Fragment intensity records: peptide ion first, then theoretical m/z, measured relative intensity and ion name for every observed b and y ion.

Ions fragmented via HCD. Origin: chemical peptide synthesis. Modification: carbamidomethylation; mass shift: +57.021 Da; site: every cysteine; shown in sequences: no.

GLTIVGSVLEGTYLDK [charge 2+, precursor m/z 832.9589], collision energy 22
BEGIN PEAKS
[147.113,4] <y1>
[171.113,2] <b2>
[262.140,10] <y2>
[272.160,18] <b3>
[375.224,7] <y3>
[385.245,31] <b4>
[484.313,34] <b5>
[538.287,11] <y4>
[541.334,8] <b6>
[628.366,6] <b7>
[639.335,5] <y5>
[640.840,4] <y12++>
[696.356,28] <y6>
[697.382,14] <y13++>
[727.435,11] <b8>
[747.906,8] <y14++>
[825.399,29] <y7>
[840.519,7] <b9>
[938.483,51] <y8>
[969.562,9] <b10>
[1026.583,2] <b11>
[1037.551,13] <y9>
[1124.583,22] <y10>
[1127.631,4] <b12>
[1181.605,100] <y11>
[1280.673,48] <y12>
[1393.757,5] <y13>
[1403.778,2] <b14>
[1494.805,2] <y14>
[1518.805,2] <b15>
END PEAKS

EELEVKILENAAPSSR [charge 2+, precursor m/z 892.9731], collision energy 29
BEGIN PEAKS
[175.119,10] <y1>
[259.092,27] <b2>
[262.151,2] <y2>
[349.183,3] <y3>
[372.177,18] <b3>
[446.236,57] <y4>
[501.219,46] <b4>
[517.273,20] <y5>
[588.310,12] <y6>
[593.333,21] <y11++>
[599.322,2] <b10++>
[600.288,24] <b5>
[642.867,21] <y12++>
[702.353,35] <y7>
[707.388,9] <y13++>
[728.383,5] <b6>
[763.930,23] <y14++>
[828.452,5] <y15++>
[831.396,53] <y8>
[841.467,29] <b7>
[944.480,100] <y9>
[954.551,9] <b8>
[1057.564,90] <y10>
[1083.593,3] <b9>
[1185.659,69] <y11>
[1268.673,3] <b11>
[1284.727,20] <y12>
[1339.710,6] <b12>
[1413.770,10] <y13>
[1526.854,3] <y14>
END PEAKS

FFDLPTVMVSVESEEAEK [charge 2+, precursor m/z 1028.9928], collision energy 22
BEGIN PEAKS
[295.144,6] <b2>
[410.171,60] <b3>
[523.255,26] <b4>
[620.308,2] <b5>
[692.310,6] <y6>
[767.869,32] <y14++>
[820.424,13] <b7>
[821.352,6] <y7>
[824.411,9] <y15++>
[920.421,6] <y8>
[951.464,7] <b8>
[1007.453,26] <y9>
[1050.533,9] <b9>
[1106.521,17] <y10>
[1237.562,37] <y11>
[1336.630,8] <y12>
[1437.678,7] <y13>
[1452.708,2] <b13>
[1534.730,100] <y14>
END PEAKS

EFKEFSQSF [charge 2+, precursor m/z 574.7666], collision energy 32
BEGIN PEAKS
[166.086,100] <y1>
[253.118,52] <y2>
[277.118,5] <b2>
[381.177,2] <y3>
[405.213,6] <b3>
[468.209,1] <y4>
[534.256,10] <b4>
[681.324,6] <b5>
[768.356,6] <b6>
[872.415,9] <y7>
[896.415,3] <b7>
[1019.483,2] <y8>
END PEAKS

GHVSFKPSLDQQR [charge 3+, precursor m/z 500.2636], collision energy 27
BEGIN PEAKS
[175.119,4] <y1>
[195.088,100] <b2>
[294.156,31] <b3>
[377.206,6] <b7++>
[381.188,6] <b4>
[420.722,2] <b8++>
[422.220,43] <y7++>
[431.236,13] <y3>
[477.264,4] <b9++>
[486.267,13] <y8++>
[528.257,6] <b5>
[534.777,2] <b10++>
[546.263,11] <y4>
[559.801,4] <y9++>
[603.317,31] <y10++>
[652.852,52] <y11++>
[656.352,4] <b6>
[659.347,6] <y5>
[746.379,9] <y6>
[843.432,37] <y7>
END PEAKS

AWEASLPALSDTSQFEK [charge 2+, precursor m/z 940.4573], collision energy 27
BEGIN PEAKS
[258.124,13] <b2>
[387.166,12] <b3>
[458.203,5] <b4>
[545.235,5] <b5>
[611.801,4] <y11++>
[638.314,2] <y5>
[658.320,6] <b6>
[668.343,2] <y12++>
[739.362,5] <y6>
[854.389,2] <y7>
[941.421,8] <y8>
[1054.505,5] <y9>
[1125.542,3] <y10>
[1222.595,100] <y11>
[1335.679,7] <y12>
[1422.711,8] <y13>
[1493.748,6] <y14>
[1622.791,3] <y15>
END PEAKS

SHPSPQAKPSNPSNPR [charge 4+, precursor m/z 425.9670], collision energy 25
BEGIN PEAKS
[136.589,3] <y2++>
[175.119,11] <y1>
[225.098,100] <b2>
[253.622,4] <b5++>
[272.172,38] <y2>
[285.653,91] <y5++>
[317.651,3] <b6++>
[322.151,2] <b3>
[386.215,84] <y3>
[409.183,25] <b4>
[410.207,11] <b12+++>
[431.562,7] <y12+++>
[473.247,52] <y4>
[509.259,9] <b10++>
[534.283,5] <y10++>
[566.281,75] <b11++>
[570.299,45] <y5>
[634.294,5] <b6>
[646.839,5] <y12++>
[658.323,4] <b13++>
[705.331,12] <b7>
[833.426,5] <b8>
[868.427,4] <y8>
END PEAKS

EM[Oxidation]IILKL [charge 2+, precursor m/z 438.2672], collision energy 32
BEGIN PEAKS
[132.102,19] <y1>
[260.197,100] <y2>
[277.085,26] <b2>
[373.281,44] <y3>
[373.746,1] <y6++>
[390.169,18] <b3>
[486.365,31] <y4>
[503.253,7] <b4>
[599.449,27] <y5>
[746.484,2] <y6>
END PEAKS

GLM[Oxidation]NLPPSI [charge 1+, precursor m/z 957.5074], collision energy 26
BEGIN PEAKS
[316.187,1] <y3>
[318.148,1] <b3>
[413.239,100] <y4>
[432.191,4] <b4>
[526.324,3] <y5>
[545.275,15] <b5>
[642.328,4] <b6>
END PEAKS

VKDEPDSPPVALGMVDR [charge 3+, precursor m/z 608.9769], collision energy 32
BEGIN PEAKS
[175.119,19] <y1>
[195.111,1] <y3++>
[228.171,3] <b2>
[290.146,4] <y2>
[345.684,3] <y6++>
[386.180,3] <b7++>
[389.214,10] <y3>
[434.706,19] <b8++>
[472.240,6] <b4>
[479.263,4] <y9++>
[483.232,14] <b9++>
[520.255,16] <y4>
[527.789,24] <y10++>
[532.767,4] <b10++>
[568.285,5] <b11++>
[569.293,2] <b5>
[577.276,100] <y5>
[624.827,1] <b12++>
[684.320,4] <b6>
[690.360,32] <y6>
[761.397,45] <y7>
[771.352,24] <b7>
[860.466,12] <y8>
[868.405,5] <b8>
[957.519,25] <y9>
[965.457,1] <b9>
[1054.571,2] <y10>
[1064.526,8] <b10>
[1135.563,14] <b11>
END PEAKS

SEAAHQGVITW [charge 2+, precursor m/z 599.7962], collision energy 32
BEGIN PEAKS
[205.097,83] <y1>
[217.082,14] <b2>
[306.145,100] <y2>
[341.151,2] <b7++>
[359.156,2] <b4>
[390.685,4] <b8++>
[419.229,1] <y3>
[496.215,21] <b5>
[497.751,7] <b10++>
[624.274,30] <b6>
[681.295,35] <b7>
[780.363,99] <b8>
[840.436,2] <y7>
[893.448,57] <b9>
[982.510,4] <y9>
[994.495,14] <b10>
END PEAKS

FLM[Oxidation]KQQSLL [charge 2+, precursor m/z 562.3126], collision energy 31
BEGIN PEAKS
[132.102,59] <y1>
[245.186,70] <y2>
[261.160,64] <b2>
[408.195,40] <b3>
[440.223,29] <b7++>
[488.778,21] <y8++>
[536.290,18] <b4>
[664.349,33] <b5>
[716.430,47] <y6>
[792.407,36] <b6>
[863.466,100] <y7>
[879.439,66] <b7>
[976.550,12] <y8>
END PEAKS

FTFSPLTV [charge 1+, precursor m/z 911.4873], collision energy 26
BEGIN PEAKS
[219.134,10] <y2>
[249.123,6] <b2>
[332.218,2] <y3>
[396.192,3] <b3>
[429.271,100] <y4>
[483.224,14] <b4>
[516.303,22] <y5>
[580.277,7] <b5>
[663.371,4] <y6>
[693.361,15] <b6>
[794.408,13] <b7>
END PEAKS